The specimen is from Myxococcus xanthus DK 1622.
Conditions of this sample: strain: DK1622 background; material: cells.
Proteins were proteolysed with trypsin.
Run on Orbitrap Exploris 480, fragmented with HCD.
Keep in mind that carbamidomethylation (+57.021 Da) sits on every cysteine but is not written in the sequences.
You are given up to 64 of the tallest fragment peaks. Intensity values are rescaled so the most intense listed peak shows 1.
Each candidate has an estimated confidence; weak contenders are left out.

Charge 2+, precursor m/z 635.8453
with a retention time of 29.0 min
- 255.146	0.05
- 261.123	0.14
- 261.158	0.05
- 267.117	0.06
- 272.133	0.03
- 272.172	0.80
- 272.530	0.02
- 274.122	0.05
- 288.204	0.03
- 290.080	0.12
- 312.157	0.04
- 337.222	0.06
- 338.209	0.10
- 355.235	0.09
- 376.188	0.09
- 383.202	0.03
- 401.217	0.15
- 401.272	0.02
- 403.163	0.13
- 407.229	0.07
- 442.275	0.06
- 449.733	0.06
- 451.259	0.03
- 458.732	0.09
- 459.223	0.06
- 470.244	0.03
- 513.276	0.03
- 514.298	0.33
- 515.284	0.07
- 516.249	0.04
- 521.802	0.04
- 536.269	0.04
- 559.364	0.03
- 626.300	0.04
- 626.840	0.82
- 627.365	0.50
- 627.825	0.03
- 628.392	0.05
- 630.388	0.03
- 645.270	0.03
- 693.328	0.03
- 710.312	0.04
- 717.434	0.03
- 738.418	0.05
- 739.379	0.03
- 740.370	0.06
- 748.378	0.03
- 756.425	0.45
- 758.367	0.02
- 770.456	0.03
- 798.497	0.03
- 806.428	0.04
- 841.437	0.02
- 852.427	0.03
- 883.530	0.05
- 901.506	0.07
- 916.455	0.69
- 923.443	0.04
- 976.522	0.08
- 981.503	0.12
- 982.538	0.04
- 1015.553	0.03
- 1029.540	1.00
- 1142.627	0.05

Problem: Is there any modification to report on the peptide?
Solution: None.

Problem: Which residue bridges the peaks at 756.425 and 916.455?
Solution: Difference 160.030, in line with cysteine (C) with carbamidomethylation (residue mass 160.031).

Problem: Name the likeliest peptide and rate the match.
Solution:
1. QILCEILEPR: 99%

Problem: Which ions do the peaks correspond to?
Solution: y(8) 1029.540, p-H2O²⁺ 626.840, y(2) 272.172, y(7) 916.455, y(6) 756.425, y(4) 514.298, y(3) 401.217, int LCE 403.163, b(8)-H2O 981.503, int CE 290.080, b(3)-NH3 338.209, b(3) 355.235, y(7)²⁺ 458.732, b(6)-NH3 740.370, b(3)-H2O 337.222, int LC 274.122, y(9) 1142.627, y(6)-H2O 738.418, y(2)-NH3 255.146, int ILCE 516.249, b(5)-H2O 626.300, b(6)-H2O 739.379, y(3)-H2O 383.202

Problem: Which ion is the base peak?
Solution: Ion: y(8). m/z: 1029.540. Corresponds to the last 8 residues (LCEILEPR), charge 1+.

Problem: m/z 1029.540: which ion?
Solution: The peak at m/z 1029.540 belongs to y(8), i.e. the last 8 residues (LCEILEPR), charge 1+.

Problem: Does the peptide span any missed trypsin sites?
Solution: No site was missed.

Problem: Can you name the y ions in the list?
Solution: y2, y3, y4, y6, y7, y8 and y9.